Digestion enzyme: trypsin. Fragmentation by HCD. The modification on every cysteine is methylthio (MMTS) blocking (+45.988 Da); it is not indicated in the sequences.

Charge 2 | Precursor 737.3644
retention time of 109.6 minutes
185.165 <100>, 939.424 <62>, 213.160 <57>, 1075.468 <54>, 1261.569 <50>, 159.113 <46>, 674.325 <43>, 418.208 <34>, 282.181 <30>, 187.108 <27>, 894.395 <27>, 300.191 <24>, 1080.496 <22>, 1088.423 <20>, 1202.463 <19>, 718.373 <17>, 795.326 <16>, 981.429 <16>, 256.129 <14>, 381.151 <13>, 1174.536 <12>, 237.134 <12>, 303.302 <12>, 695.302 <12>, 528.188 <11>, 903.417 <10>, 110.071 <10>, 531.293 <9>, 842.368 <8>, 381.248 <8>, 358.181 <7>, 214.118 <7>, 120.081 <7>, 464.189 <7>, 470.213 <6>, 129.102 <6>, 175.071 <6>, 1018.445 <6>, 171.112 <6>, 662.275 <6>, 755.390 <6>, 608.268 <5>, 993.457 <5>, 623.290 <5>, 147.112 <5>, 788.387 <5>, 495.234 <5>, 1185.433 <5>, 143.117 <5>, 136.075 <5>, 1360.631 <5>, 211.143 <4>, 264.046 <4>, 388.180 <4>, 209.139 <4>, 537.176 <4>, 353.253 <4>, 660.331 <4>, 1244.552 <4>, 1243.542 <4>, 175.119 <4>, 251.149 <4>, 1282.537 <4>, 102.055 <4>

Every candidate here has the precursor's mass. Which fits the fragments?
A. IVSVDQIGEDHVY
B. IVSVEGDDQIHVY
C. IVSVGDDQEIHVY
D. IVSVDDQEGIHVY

IVSVGDDQEIHVY, option C.

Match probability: 99%
Annotation: 185.165 -> a(2), 213.160 -> b(2), 1075.468 -> y(9), 1261.569 -> y(11), 159.113 -> internal VS-CO, 418.208 -> y(3), 282.181 -> b(3)-H2O, 187.108 -> internal VS, 300.191 -> b(3), 1174.536 -> y(10), 237.134 -> internal HV, 903.417 -> y(7), 110.071 -> imm(H), 531.293 -> y(4), 381.248 -> b(4)-H2O, 1018.445 -> y(8), 788.387 -> y(6), 136.075 -> imm(Y), 1360.631 -> y(12), 209.139 -> internal HV-CO, 660.331 -> y(5), 1244.552 -> y(11)-NH3, 251.149 -> internal IH, 102.055 -> imm(E)